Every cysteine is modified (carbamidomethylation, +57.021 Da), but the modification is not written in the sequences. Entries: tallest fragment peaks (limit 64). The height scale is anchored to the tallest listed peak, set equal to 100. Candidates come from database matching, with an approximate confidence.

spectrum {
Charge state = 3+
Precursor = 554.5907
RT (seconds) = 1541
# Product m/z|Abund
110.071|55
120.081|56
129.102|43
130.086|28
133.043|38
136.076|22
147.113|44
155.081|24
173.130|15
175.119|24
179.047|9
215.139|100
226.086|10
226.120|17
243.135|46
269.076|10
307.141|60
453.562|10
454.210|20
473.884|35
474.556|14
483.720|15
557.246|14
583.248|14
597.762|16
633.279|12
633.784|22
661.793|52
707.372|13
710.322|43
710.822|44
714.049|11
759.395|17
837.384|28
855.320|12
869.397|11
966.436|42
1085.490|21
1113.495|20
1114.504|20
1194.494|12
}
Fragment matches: 147.113 y1 +K; 307.141 y2 +C; 454.210 y3 +F; 583.248 y4 +E; 597.762 y9^2; 633.279 y10^2 +A; 661.793 y11^2 +G; 710.322 y12^2 +P; 473.884 y12^3; 243.135 b2 +IE; 129.102 y1-18; 130.086 y1-17; 215.139 a2; 155.081 internal PG; 120.081 imm. F; 133.043 imm. C(cam); 710.822 y12^2+i
Leading candidate: IEPGAPRENDEFCK - near certain, 99%
Modifications: only the fixed ones
Formula: C70H108N20O25S
Theoretical neutral mass: 1660.7515 Da
Explained intensity: 60%
Bonds covered: 8 of 13
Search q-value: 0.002
Neutral mass: 1660.750 Da
Cleavage: one end was not made by the enzyme

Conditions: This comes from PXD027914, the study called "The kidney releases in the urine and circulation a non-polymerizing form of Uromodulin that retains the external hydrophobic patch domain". The sample was taken from Homo sapiens. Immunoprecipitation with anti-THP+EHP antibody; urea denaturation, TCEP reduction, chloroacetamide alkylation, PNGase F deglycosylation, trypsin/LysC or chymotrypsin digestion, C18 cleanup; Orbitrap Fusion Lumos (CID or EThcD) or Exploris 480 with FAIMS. Conditions of this sample: material: urine; method: Orbitrap Exploris 480, FAIMS 3 compensation voltages, 180 min gradient. The digest was prepared with trypsin. Acquired with HCD fragmentation.